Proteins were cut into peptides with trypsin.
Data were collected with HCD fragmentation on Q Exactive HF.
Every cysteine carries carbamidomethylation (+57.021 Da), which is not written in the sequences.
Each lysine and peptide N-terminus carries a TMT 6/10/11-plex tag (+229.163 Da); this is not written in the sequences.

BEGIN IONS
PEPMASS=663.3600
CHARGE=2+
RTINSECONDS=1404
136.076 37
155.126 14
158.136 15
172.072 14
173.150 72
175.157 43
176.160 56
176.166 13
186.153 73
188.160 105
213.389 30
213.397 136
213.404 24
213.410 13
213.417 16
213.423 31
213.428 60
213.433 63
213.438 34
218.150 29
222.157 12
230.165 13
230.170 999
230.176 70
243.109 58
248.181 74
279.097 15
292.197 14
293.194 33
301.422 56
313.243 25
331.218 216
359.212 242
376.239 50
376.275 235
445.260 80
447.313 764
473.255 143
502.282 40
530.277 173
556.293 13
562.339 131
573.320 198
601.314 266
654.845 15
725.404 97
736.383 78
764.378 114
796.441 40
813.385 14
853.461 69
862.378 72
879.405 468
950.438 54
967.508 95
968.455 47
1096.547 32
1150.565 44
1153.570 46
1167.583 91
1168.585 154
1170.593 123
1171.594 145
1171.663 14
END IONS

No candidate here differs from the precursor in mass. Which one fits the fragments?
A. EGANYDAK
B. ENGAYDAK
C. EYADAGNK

B. Compare the matched b and y ions: 10 for A, 14 for B and 4 for C.

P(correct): 99%
Peak assignments: 230.170 [tag ion]; 447.313 [y2]; 879.405 [b6]; 601.314 [b4]; 359.212 [b1]; 376.275 [y1]; 331.218 [a1]; 573.320 [a4]; 530.277 [b3]; 473.255 [b2]; 562.339 [y3]; 764.378 [b5]; 725.404 [y4]; 967.508 [y7]; 445.260 [a2]; 736.383 [a5]; 862.378 [b6-NH3]; 853.461 [y6]; 243.109 [internal NGA]; 950.438 [b7]; 796.441 [y5]; 502.282 [a3]; 136.076 [Y immonium]; 654.845 [precursor-NH3^2]; 279.097 [internal YD]; 172.072 [internal NG]